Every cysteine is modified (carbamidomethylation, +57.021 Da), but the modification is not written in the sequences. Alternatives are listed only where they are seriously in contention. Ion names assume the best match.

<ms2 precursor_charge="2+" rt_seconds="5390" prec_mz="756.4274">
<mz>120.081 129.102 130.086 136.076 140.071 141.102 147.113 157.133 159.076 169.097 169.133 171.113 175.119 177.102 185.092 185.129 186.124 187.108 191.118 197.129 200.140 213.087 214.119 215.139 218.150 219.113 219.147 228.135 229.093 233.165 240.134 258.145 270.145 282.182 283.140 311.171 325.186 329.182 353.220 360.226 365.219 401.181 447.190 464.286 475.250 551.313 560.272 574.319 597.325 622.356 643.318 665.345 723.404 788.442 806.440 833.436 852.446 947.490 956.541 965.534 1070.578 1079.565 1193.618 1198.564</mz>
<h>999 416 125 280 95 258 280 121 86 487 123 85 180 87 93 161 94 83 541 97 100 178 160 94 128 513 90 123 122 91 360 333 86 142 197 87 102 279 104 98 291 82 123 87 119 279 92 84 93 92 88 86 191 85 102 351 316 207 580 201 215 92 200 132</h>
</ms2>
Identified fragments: 147.113 y1 +K; 360.226 y3 +NV; 475.250 y4 +D; 574.319 y5 +V; 956.541 y9; 1070.578 y10 +N; 159.076 b2 +AS; 258.145 b3 +V; 329.182 b4 +A; 129.102 y1-H2O; 130.086 y1-NH3; 240.134 b3-H2O; 311.171 b4-H2O; 270.145 int(PAT); 283.140 int(NPA); 325.186 int(LNP); 597.325 int(PATLVD)
Match: ASVALNPATLVDNVK, 0.99
Modified residues: none | Calculated mass: 1510.8355 Da | Backbone bonds with an ion: 9 of 14 | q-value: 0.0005 | Observed mass: 1510.840 Da | Order taken from the database: A1-S2, P7-L10, N13-V14

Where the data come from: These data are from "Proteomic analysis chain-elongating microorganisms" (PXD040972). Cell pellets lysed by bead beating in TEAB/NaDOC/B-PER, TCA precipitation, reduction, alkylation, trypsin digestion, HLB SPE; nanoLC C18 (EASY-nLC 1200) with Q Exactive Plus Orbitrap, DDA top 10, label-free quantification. Sample conditions: organism: Clostridium kluyveri-dominated enrichment culture; material: cell pellet; medium: mineral medium. Digestion of the proteins employed trypsin. Fragmentation: HCD.